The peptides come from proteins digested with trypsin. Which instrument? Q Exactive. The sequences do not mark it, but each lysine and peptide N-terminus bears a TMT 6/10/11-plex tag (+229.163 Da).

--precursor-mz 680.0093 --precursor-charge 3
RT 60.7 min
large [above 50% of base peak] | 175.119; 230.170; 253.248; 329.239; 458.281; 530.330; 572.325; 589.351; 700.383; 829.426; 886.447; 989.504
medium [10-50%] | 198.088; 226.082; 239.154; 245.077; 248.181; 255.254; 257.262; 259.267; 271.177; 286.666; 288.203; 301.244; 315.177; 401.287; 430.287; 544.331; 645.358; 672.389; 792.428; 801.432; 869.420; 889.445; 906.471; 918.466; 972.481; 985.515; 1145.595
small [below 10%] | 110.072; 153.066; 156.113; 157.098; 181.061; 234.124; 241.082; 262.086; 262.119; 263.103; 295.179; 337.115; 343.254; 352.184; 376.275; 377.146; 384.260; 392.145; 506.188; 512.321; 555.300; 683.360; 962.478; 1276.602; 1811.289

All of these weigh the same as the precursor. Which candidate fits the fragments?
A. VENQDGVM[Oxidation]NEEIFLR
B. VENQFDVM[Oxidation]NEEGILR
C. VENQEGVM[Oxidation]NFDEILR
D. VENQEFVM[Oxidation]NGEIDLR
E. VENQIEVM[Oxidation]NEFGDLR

C, sequence VENQEGVM[Oxidation]NFDEILR.

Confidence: high
Peak identities: 175.119 -> y1; 288.203 -> y2; 401.287 -> y3; 530.330 -> y4; 645.358 -> y5; 792.428 -> y6; 906.471 -> y7; 329.239 -> b1; 458.281 -> b2; 572.325 -> b3; 700.383 -> b4; 829.426 -> b5; 886.447 -> b6; 985.515 -> b7; 271.177 -> y2-NH3; 384.260 -> y3-NH3; 512.321 -> y4-H2O; 889.445 -> y7-NH3; 989.504 -> y8-CH4SO; 1145.595 -> y10-CH4SO; 555.300 -> b3-NH3; 683.360 -> b4-NH3; 869.420 -> b6-NH3; 301.244 -> a1; 430.287 -> a2; 544.331 -> a3; 672.389 -> a4; 801.432 -> a5; 157.098 -> internal-GV; 234.124 -> internal-NF-CO; 245.077 -> internal-DE; 262.086 -> internal-M[Oxidation]N; 262.119 -> internal-NF; 263.103 -> internal-FD; 377.146 -> internal-NFD; 392.145 -> internal-FDE; 506.188 -> internal-NFDE; 230.170 -> intact tag